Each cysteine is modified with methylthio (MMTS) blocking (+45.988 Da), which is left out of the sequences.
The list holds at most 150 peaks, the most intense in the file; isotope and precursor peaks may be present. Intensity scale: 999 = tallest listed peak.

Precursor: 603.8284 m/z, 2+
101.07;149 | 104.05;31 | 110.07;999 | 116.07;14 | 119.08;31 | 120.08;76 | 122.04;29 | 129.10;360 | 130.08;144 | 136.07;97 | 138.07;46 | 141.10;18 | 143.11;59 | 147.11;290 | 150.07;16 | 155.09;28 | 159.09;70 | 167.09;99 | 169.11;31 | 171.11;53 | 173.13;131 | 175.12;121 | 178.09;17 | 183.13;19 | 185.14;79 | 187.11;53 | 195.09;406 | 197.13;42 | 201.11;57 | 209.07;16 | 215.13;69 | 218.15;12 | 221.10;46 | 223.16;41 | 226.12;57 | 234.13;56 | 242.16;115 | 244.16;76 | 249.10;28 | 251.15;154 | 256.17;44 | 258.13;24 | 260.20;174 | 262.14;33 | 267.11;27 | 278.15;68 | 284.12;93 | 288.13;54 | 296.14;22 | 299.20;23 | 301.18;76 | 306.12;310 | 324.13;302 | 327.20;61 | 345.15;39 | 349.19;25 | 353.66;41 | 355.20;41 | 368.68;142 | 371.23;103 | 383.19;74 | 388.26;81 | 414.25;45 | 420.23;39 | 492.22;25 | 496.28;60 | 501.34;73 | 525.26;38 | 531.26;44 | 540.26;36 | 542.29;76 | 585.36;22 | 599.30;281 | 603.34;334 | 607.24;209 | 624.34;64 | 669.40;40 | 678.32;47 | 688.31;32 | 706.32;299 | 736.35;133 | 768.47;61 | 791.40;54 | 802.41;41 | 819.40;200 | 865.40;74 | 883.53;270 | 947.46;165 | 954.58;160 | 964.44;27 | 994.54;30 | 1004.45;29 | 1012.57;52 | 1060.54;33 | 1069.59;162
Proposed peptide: HGEPADVLQLK
How sure: 99%
Also possible: none
Modified residues: none
Chemical formula: C53H87N15O17
Calculated mass: 1205.6404 Da
Precursor mass error: +1.5 ppm
Intensity explained: 52%
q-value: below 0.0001
Protein match: Enoyl-[acyl-carrier-protein] reductase, mitochondrial (MECR, A0A8V0YVJ3)
Location: 39-49
Organism: Gallus gallus
Observed mass: 1205.642 Da
Interpreted peaks: imm H at 110.07 | y1-NH3 at 130.08 | y1 at 147.11 | a2 at 167.09 | b2 at 195.09 | y2 at 260.20 | internal GEP at 284.12 | a3 at 296.14 | b3-H2O at 306.12 | b3 at 324.13 | b7++ at 353.66 | y3-NH3 at 371.23 | internal PADV at 383.19 | y3 at 388.26 | b5 at 492.22 | internal PADVL at 496.28 | y4 at 501.34 | b6 at 607.24 | internal PADVLQ at 624.34 | a7 at 678.32 | b7-H2O at 688.31 | b7 at 706.32 | a8 at 791.40 | b8 at 819.40 | y8 at 883.53 | b9 at 947.46 | y9 at 1012.57 | b10 at 1060.54 | y10 at 1069.59

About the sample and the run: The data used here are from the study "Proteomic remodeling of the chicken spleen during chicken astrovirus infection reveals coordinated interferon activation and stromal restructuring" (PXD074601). The biological source of the sample is Gallus gallus. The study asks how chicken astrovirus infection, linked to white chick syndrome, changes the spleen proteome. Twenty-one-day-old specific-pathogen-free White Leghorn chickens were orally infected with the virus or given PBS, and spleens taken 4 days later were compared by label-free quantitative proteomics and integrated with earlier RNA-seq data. Conditions of this sample: strain: specific-pathogen-free White Leghorn; material: spleen; time: 4 days post-infection. The peptides result from digestion with trypsin. MS/MS acquired on Q Exactive.